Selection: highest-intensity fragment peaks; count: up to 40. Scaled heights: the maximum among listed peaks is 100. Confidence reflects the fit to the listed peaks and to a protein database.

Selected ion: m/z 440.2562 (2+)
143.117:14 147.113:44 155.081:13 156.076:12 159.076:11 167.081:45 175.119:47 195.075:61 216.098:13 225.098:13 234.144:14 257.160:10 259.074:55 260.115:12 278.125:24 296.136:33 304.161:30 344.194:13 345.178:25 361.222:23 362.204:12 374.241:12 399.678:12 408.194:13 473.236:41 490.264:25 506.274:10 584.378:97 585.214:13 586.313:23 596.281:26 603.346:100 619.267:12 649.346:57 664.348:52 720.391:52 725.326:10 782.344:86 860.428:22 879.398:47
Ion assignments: 147.11 (y1); 374.24 (y3); 584.38 (y5); 361.22 (y6++); 159.08 (b2); 296.14 (b3); 506.27 (b5); 257.16 (y2-H2O); 278.13 (b3-H2O)
Assignment: ASHPIVQK
P(correct): 85%
Lower-ranked matches: other, probability 15%
Modifications: none | Elemental formula: C39H66N12O11 | Calculated mass: 878.4974 Da | Matched intensity: 21% | Backbone bonds with an ion: 4 of 7 | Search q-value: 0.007 | Taxon: Homo sapiens | Measured neutral mass: 878.498 Da

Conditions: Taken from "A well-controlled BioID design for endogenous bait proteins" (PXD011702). Organism of origin: Homo sapiens. Conditions of this sample: strain: HCT116; material: cells; treatment: doxorubicin and biotin; dose: doxorubicin 1 µM; biotin 50 µM; time: 24 h; medium: McCoy's 5A with dialyzed FBS; extract: streptavidin enrichment of biotinylated proteins. Cleaved with trypsin. MS used: Q Exactive. Processing: isotope clusters collapsed and converted to charge 1; other peaks left as measured.